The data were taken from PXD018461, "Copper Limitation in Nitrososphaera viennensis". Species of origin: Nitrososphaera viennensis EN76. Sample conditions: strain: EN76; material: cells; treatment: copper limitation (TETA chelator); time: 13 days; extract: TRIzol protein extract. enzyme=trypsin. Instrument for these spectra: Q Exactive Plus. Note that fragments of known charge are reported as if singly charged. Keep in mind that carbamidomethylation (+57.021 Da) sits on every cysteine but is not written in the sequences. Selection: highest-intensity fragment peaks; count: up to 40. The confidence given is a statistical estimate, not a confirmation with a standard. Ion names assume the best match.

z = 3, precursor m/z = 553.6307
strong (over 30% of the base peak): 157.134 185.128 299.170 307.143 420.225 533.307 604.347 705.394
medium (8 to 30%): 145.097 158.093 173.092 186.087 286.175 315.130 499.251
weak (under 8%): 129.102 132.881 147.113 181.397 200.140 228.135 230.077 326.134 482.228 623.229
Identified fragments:
129.102 → y1-H2O
145.097 → TA-CO internal
147.113 → y1
157.134 → a2
158.093 → NA-CO internal
173.092 → TA internal
185.128 → b2
186.087 → NA internal
200.140 → IN-CO internal
228.135 → IN internal
230.077 → DN internal
286.175 → ITA internal
299.170 → b3
307.143 → y2
315.130 → NAE internal
420.225 → y3
482.228 → b5-NH3
499.251 → b5
533.307 → y4
604.347 → y5
705.394 → y6
Peptide matches:
- AINAEIDNITALICK: firm, 99%
Calculated mass: 1657.8709 Da
Matched intensity: 98%
Bond coverage: 9 of 14
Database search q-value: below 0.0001
Protein: Thioredoxin-like fold domain-containing protein (NVIE_003530, A0A060HCT3)
Location: 168-182
Measured neutral mass: 1657.870 Da